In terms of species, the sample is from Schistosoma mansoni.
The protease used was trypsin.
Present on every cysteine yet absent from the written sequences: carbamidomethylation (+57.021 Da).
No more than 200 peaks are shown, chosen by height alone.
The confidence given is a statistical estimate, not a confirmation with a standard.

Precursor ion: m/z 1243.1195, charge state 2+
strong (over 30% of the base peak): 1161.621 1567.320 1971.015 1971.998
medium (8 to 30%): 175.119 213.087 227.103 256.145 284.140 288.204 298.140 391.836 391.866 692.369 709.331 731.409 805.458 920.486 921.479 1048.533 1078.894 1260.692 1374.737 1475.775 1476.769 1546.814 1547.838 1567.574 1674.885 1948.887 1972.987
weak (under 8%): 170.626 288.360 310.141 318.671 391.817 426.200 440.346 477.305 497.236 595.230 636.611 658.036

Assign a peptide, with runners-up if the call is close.
ETPWPEAQATNVLQDIQFEIR
Certainty: 99%

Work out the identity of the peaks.
y1 175.119
b2-H2O 213.087
int(PE) 227.103
int(PW-CO) 256.145
int(PW) 284.140
y2 288.204
int(PEA) 298.140
b3-H2O 310.141
int(PEAQ) 426.200
int(PEAQA) 497.236
y5 692.369
int(PWPEAQ) 709.331
y6 805.458
y7 920.486
y8 1048.533
y9 1161.621
y10 1260.692
y11 1374.737
y12 1475.775
y12+i 1476.769
y13 1546.814
y14 1674.885

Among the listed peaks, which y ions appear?
y1, y2, y5, y6, y7, y8, y9, y10, y11, y12, y13 and y14.

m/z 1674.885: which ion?
The ion observed at m/z 1674.885 is y14. It represents the last 14 residues (QATNVLQDIQFEIR), charge 1+.

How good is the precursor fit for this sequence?
The mass error is -1.6 ppm, as the calculated m/z is 1243.1215.